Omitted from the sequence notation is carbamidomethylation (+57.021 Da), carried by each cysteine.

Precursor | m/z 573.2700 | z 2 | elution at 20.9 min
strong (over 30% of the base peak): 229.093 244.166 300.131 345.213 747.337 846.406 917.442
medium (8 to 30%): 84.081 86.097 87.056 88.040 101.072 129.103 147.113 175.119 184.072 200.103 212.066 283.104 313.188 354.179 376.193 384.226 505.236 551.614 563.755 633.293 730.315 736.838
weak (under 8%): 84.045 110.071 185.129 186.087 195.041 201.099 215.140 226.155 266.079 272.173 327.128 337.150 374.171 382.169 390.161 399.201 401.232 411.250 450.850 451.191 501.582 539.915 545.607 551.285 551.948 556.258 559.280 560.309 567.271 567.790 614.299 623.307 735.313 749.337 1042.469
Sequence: NNAVNQENSR
Match confidence: confident
Calculated monoisotopic mass: 1144.5221 Da
Backbone bonds with an ion: 7 of 9
Taxon: Homo sapiens
Precursor neutral mass: 1144.525 Da
Residues whose order the peaks leave open: N8-S9
Peak annotations:
  175.119 y1
  376.193 y3
  505.236 y4
  633.293 y5
  747.337 y6
  374.171 y6(2+)
  846.406 y7
  917.442 y8
  229.093 b2
  300.131 b3
  399.201 b4
  730.315 y6-17
  212.066 b2-17
  283.104 b3-17
  382.169 b4-17
  87.056 a1
  201.099 a2
  186.087 internal NA
  84.045 Imm-E-18
  101.072 Imm-Q

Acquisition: Biological source: Homo sapiens. HLA peptides isolated from glioblastoma cell lines with or without decitabine treatment; LC-MS/MS on Q Exactive instruments. Sample details: material: glioblastoma cell line cells. Method used for fragmentation: HCD.